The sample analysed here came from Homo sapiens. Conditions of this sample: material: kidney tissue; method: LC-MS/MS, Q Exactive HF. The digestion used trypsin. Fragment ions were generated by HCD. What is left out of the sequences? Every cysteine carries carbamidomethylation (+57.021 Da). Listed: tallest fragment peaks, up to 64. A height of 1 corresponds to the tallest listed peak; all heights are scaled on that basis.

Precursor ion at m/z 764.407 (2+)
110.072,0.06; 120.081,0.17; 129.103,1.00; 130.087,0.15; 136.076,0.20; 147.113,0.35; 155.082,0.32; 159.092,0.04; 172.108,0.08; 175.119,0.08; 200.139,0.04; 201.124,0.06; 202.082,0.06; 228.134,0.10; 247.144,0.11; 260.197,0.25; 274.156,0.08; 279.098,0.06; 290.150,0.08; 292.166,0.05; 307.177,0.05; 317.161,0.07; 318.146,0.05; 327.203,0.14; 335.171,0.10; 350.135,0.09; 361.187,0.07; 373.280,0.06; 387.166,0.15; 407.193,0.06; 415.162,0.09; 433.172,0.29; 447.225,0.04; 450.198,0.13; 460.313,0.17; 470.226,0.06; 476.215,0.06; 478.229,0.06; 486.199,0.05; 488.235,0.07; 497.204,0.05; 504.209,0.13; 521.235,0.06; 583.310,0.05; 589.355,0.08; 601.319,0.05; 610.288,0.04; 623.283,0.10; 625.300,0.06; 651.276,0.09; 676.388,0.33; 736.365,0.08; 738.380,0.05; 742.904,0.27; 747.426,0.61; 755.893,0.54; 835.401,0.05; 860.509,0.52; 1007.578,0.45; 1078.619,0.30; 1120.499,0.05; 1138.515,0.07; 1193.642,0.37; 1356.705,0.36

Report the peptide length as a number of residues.
13 residues long.

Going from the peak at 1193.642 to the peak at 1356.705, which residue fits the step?
A difference of 163.063 is observed; it matches tyrosine (Y), residue mass 163.063.

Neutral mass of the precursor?
Neutral mass = 2 × (m/z − 1.00728) = 1526.799 Da.

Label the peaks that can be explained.
y1 at 147.11; y2 at 260.20; y3 at 373.28; y4 at 460.31; y5 at 589.36; y6 at 676.39; y7 at 747.43; y8 at 860.51; y9 at 1007.58; y10 at 1078.62; y11 at 1193.64; y12 at 1356.71; b1 at 172.11; b2 at 335.17; b3 at 450.20; b4 at 521.24; y1-18 at 129.10; y1-17 at 130.09; b2-18 at 317.16; b2-17 at 318.15; b3-17 at 433.17; b4-17 at 504.21; b5-17 at 651.28; b7-17 at 835.40; b10-17 at 1138.52; a2 at 307.18; prec-17^2+ at 755.89; internal-SL at 201.12; internal-YD at 279.10; internal-YDA at 350.14; internal-DAFL at 447.23; internal-YDAF at 497.20; F immonium at 120.08; Y immonium at 136.08

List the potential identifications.
[Carbamyl]-KYDAFLASESLIK
How sure: confident, 99%